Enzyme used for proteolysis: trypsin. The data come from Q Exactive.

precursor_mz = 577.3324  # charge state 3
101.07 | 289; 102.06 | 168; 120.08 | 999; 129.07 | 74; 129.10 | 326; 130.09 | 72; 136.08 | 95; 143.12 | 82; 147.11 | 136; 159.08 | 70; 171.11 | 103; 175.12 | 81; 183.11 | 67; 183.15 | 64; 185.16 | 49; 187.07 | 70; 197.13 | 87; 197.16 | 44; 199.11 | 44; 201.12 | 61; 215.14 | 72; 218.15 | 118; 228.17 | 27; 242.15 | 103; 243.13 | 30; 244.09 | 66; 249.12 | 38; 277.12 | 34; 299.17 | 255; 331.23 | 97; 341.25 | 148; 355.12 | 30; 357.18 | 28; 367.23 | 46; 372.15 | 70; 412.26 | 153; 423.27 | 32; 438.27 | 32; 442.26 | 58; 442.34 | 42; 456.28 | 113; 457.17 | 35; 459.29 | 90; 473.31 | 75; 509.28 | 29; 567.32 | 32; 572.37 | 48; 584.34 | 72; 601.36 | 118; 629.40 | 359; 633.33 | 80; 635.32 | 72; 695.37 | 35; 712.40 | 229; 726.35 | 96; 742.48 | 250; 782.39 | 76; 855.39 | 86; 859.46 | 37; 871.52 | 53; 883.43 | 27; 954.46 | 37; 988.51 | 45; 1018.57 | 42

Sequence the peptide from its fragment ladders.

With m/z 577.3324 and charge 3+, the precursor has a neutral mass of 1728.975 Da.

y series (read from the C-terminus; start 19.018, water plus a proton):
y1 147.11: +128.09 = K
y2 218.15: +71.04 = A
y3 331.23: +113.08 = L/I
y4 459.29: +128.06 = Q
y5 572.37: +113.08 = L/I
y6 629.40: +57.03 = G
y7 742.48: +113.08 = L/I
y8 871.52: +129.04 = E
From the last y ion up to MH+: 858.46 = a gap (residues unknown)

Stepping through the b ions from the N-terminus, beginning from a proton (1.007):
b2 228.17: +227.16 = possibly K + V (order not shown)
b3 341.25: +113.08 = L/I
b4 456.28: +115.03 = D
b5 584.34: +128.06 = Q
b6 712.40: +128.06 = Q
b7 859.46: +147.06 = F
b8 988.51: +129.05 = E

Result: <gap 227.16>LDQQFELGLQLAK, incomplete where a mass is shown. Mass does not tell L from I, so L stands for either.

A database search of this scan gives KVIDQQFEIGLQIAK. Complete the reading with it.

Gap 227.16 -> KV (227.163)
Its calculated mass is 1728.977 Da, and the precursor gives 1728.975.

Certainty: 99%
Fragment matches: Q immonium = 101.07; E immonium = 102.06; F immonium = 120.08; y1-H2O = 129.10; y1-NH3 = 130.09; int. IG-CO = 143.12; y1 = 147.11; int. IG = 171.11; y2-NH3 = 201.12; int. EI-CO = 215.14; y2 = 218.15; b2 = 228.17; int. LQ = 242.15; int. EI = 243.13; int. DQ = 244.09; int. FE-CO = 249.12; int. FE = 277.12; int. GLQ = 299.17; y3 = 331.23; b3 = 341.25; int. IDQ = 357.18; int. DQQ = 372.15; int. IGLQ = 412.26; b4-H2O = 438.27; y4-NH3 = 442.26; b4 = 456.28; y4 = 459.29; b5-NH3 = 567.32; y5 = 572.37; b5 = 584.34; y6 = 629.40; y12++ = 695.37; b6 = 712.40; y7 = 742.48; b7 = 859.46; y8 = 871.52; b8 = 988.51